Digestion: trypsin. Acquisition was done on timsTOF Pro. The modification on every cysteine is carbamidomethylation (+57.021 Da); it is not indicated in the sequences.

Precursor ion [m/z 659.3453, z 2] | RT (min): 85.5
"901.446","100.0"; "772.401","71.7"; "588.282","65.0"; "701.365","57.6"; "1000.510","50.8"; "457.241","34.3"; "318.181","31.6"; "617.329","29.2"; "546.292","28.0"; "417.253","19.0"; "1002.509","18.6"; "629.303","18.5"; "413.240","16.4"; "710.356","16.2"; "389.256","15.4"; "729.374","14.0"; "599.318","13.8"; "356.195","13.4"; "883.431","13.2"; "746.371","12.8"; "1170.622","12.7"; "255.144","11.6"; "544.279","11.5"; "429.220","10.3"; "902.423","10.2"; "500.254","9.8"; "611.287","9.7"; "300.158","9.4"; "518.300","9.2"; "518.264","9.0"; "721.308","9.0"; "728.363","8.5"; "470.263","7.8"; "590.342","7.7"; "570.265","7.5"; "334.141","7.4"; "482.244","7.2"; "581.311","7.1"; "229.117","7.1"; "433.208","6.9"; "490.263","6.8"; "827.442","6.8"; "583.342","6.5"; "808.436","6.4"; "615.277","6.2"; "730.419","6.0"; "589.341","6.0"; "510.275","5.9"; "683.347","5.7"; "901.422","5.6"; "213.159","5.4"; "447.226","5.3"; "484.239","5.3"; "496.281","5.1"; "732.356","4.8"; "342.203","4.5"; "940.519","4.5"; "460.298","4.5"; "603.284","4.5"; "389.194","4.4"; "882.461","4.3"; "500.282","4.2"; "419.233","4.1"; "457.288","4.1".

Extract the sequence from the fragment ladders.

Precursor record: m/z 659.3453 | charge 2+ | neutral mass 1316.676 Da.

y ladder, read from the C-terminal end, beginning with water plus a proton (19.018):
y2 255.144: +236.126 = maybe H + V; order not shown
y3 356.195: +101.051 = T
y4 457.241: +101.046 = T
y5 588.282: +131.041 = M
y6 701.365: +113.083 = L/I
y7 772.401: +71.036 = A
y8 901.446: +129.045 = E
y9 1000.510: +99.064 = V
y11 1170.622: +170.112 = maybe A + V, or G + L/I; order not shown
Gap from the last y ion to MH+: 147.06 = F

Reading from the N-terminal end, the b series starts at a proton (1.007):
b ion 318.181: +317.174 = a gap (residues unknown)
b ion 417.253: +99.072 = V
b ion 546.292: +129.039 = E
b ion 617.329: +71.037 = A
b ion 730.419: +113.090 = L/I

Putting the steps together: F(170.112 Da)VEALMTT(236.126 Da). This is not a full sequence. Read L as L or I.

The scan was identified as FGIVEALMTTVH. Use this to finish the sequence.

170.112 = GI (calculated 170.106)
236.126 = VH (calculated 236.127)
The whole peptide comes to 1316.680 Da, against 1316.676 measured.

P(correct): 0.99
Assignments:
IV internal 213.159
VE internal 229.117
y2+ 255.144
VEA internal 300.158
b3+ 318.181
MTT internal 334.141
IVE internal 342.203
y3+ 356.195
a4+ 389.256
IVEA internal 413.240
b4+ 417.253
MTTV internal 433.208
LMTT internal 447.226
y4+ 457.241
a5+ 518.300
b5+ 546.292
y5-H2O+ 570.265
y5+ 588.282
b6-H2O+ 599.318
b6+ 617.329
y6-H2O+ 683.347
y6+ 701.365
b7+ 730.419
y7+ 772.401
y8-H2O+ 883.431
y8+ 901.446
y9+ 1000.510
y11+ 1170.622